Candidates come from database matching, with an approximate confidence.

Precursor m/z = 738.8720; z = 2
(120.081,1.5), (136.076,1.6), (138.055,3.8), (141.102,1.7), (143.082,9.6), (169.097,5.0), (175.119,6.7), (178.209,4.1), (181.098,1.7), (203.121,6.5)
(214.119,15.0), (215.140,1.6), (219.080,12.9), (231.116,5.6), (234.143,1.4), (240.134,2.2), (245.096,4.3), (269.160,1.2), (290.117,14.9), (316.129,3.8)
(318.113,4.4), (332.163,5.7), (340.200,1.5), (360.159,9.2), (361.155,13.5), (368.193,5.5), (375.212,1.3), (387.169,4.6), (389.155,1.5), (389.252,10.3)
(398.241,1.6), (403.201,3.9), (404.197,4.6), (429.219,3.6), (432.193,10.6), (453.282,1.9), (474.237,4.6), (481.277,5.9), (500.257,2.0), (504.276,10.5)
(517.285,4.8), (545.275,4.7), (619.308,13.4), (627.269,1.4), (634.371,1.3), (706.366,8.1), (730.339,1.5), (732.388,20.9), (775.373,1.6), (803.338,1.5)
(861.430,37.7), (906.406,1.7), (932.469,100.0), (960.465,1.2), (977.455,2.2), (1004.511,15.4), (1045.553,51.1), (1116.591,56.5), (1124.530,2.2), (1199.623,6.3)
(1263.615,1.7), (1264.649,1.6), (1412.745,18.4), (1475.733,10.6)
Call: AAAM[Oxidation]ALAEIDDTLR (high)
Mods: oxidation on M4
Molecular formula: C61H105N17O23S
Calculated monoisotopic mass: 1475.7290 Da
Mass error: +0.3 ppm
Explained intensity: 74%
Bonds covered: 11 of 13
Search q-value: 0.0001
Residues the ladder does not order: T12-L13
Ion assignments: 143.082 [b(2)], 175.119 [y(1)], 214.119 [b(3)], 215.140 [int. TL], 219.080 [int. AM[Oxidation]], 290.117 [int. AAM[Oxidation]], 332.163 [int. M[Oxidation]AL], 361.155 [b(4)], 368.193 [b(5)-CH4SO], 389.252 [y(3)], 403.201 [int. AM[Oxidation]AL], 404.197 [a(5)], 432.193 [b(5)], 481.277 [b(6)-CH4SO], 504.276 [y(4)], 517.285 [a(6)], 545.275 [b(6)], 619.308 [y(5)], 732.388 [y(6)], 861.430 [y(7)], 932.469 [y(8)], 1045.553 [y(9)], 1116.591 [y(10)], 1199.623 [y(11)-CH4SO], 1263.615 [y(11)]

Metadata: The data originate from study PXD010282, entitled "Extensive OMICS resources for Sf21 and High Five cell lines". Organisms in this study: Spodoptera frugiperda and Trichoplusia ni. Recorded for this sample: strain: High Five; material: cells; extract: tryptic peptides, high pH reversed-phase prefractionated; method: MaxQuant Andromeda peak list, HCD FTMS. Peptides were produced with trypsin as the protease. Peaks come from MaxQuant's processed lists, in which most multiply charged fragments are given as 1+.